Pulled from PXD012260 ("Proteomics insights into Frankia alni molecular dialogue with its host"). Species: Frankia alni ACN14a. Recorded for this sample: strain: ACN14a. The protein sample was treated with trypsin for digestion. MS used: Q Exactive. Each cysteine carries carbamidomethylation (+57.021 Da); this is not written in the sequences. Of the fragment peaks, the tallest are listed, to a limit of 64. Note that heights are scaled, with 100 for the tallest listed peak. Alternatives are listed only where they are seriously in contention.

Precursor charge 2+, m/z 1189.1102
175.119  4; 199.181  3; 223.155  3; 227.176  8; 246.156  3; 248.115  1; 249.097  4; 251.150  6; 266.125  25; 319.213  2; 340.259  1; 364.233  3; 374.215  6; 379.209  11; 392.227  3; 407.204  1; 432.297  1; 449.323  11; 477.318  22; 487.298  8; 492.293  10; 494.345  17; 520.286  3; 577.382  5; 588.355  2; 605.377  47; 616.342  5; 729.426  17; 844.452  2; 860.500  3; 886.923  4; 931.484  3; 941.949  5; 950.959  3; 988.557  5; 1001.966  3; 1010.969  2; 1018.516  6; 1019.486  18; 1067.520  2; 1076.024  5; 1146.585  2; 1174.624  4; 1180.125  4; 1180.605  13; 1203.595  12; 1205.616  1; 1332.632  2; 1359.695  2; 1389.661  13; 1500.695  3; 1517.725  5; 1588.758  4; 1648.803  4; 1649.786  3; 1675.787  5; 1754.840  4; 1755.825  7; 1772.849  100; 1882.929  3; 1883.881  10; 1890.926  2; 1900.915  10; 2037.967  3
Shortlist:
#1 ILIHQPSAQGEGQSSDIEIQAR: 0.65
#2 ILIHQPSAQGEGQSSDLEIQAR: 0.35
These differ only by I and L, which have the same mass.
Ions assigned (top candidate): {"175.119": "y1", "246.156": "y2", "374.215": "y3", "487.298": "y4", "616.342": "y5", "729.426": "y6", "844.452": "y7", "931.484": "y8", "1018.516": "y9", "1146.585": "y10", "1203.595": "y11", "1332.632": "y12", "1389.661": "y13", "1517.725": "y14", "1588.758": "y15", "1675.787": "y16", "1772.849": "y17", "886.923": "y17++", "1900.915": "y18", "950.959": "y18++", "2037.967": "y19", "1019.486": "y19++", "1076.024": "y20++", "227.176": "b2", "340.259": "b3", "477.318": "b4", "605.377": "b5", "860.500": "b8", "988.557": "b9", "1174.624": "b11", "1359.695": "b13", "1648.803": "b16", "1890.926": "b18", "1500.695": "y14-NH3", "1754.840": "y17-H2O", "1755.825": "y17-NH3", "1883.881": "y18-NH3", "941.949": "y18-H2O++", "1010.969": "y19-NH3++", "1067.520": "y20-NH3++", "588.355": "b5-NH3", "199.181": "a2", "449.323": "a4", "577.382": "a5", "1180.605": "prec-NH3++", "223.155": "int. IH-CO", "251.150": "int. IH", "266.125": "int. HQ", "364.233": "int. LIH", "379.209": "int. IHQ", "492.293": "int. LIHQ"}